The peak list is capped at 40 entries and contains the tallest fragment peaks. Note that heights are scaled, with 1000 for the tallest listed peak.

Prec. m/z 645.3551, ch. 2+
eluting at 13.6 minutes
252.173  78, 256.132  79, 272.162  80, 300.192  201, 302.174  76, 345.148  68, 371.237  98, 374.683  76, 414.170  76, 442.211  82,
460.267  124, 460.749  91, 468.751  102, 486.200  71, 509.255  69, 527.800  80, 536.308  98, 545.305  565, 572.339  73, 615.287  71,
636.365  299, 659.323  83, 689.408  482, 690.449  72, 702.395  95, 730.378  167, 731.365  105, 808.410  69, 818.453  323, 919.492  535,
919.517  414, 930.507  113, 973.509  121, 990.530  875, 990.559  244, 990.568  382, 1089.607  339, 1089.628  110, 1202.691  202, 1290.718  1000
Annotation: 272.162 = int(VAT); 300.192 = b3; 371.237 = b4; 536.308 = y10-H2O++; 545.305 = y10++; 636.365 = precursor-H2O++; 689.408 = y6; 818.453 = y7; 919.492 = y8; 930.507 = b9; 973.509 = y9-NH3; 990.530 = y9; 1089.607 = y10; 1202.691 = y11
Interpretation: SLVATENSKVNK
Chance of being right: 99%
Other possibilities: none in contention
Modifications: none; Formula: C54H96N16O20; Mass error: -2.3 ppm; Bond coverage: 7 of 11; Residues whose order the peaks leave open: N7-K9, V10-K12

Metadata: The sample analysed here came from Arabidopsis thaliana. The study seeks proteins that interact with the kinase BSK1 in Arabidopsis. Conditions of this sample: material: seedlings; time: 10 days; extract: anti-GFP immunoprecipitation. The proteins were cleaved with trypsin. The mass spectrometer used was timsTOF Pro, with CID as the fragmentation method.